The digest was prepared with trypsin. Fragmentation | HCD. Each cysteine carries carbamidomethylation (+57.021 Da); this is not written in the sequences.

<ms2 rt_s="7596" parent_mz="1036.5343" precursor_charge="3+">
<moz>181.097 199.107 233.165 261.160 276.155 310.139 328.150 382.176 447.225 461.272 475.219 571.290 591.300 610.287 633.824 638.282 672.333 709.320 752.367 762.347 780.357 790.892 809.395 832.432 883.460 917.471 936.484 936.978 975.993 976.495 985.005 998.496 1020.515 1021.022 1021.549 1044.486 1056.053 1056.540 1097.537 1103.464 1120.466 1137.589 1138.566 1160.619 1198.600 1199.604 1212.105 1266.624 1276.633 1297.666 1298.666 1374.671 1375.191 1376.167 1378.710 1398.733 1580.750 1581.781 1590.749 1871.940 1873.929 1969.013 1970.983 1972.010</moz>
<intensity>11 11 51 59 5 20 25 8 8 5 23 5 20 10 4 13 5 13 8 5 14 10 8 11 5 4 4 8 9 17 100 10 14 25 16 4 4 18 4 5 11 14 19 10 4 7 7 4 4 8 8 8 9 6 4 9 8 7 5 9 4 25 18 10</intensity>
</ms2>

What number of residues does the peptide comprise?
Length: 27 residues.

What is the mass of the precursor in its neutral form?
Applying (m/z − 1.00728) × 3 yields 3106.581 Da.

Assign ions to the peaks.
276.155 y2 +EK, 591.300 y5 +SDI, 832.432 y7 +QI, 1160.619 y10 +SQI, 1297.666 y11 +H, 1398.733 y12 +T, 1871.940 y16, 936.484 y16++, 1969.013 y17 +P, 985.005 y17++, 1020.515 y18++ +A, 1056.053 y19++ +A, 1137.589 y20++ +Y, 1374.671 y24++, 261.160 b2 +FI, 1581.781 b14, 1138.566 b20++, 1056.540 y9-NH3, 975.993 y17-H2O++, 976.495 y17-NH3++, 1266.624 y22-H2O++, 233.165 a2, 181.097 internal PT-H2O, 199.107 internal PT, 310.139 internal PTE-H2O, 328.150 internal PTE, 382.176 internal FYA, 475.219 internal PTEF, 571.290 internal PPTFQ, 638.282 internal PTEFY, 672.333 internal PPTFQT, 709.320 internal PTEFYA, 936.978 y16++ iso1, 1021.022 y18++ iso1, 1298.666 y11 iso1

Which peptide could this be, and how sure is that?
FIVPTEFYAAPPTFQTHSQIQISDIEK (99%)

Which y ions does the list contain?
y2, y5, y7, y10, y11, y12, y16, y17, y18, y19, y20 and y24.

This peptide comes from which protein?
Penicillin-binding protein 1B (mrcB, Q6MI27, Bdellovibrio bacteriovorus), residues 67 to 93.

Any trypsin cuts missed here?
None.

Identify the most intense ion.
m/z: 985.005 | Ion: y17++ | Description: the last 17 residues (PPTFQTHSQIQISDIEK), charge 2+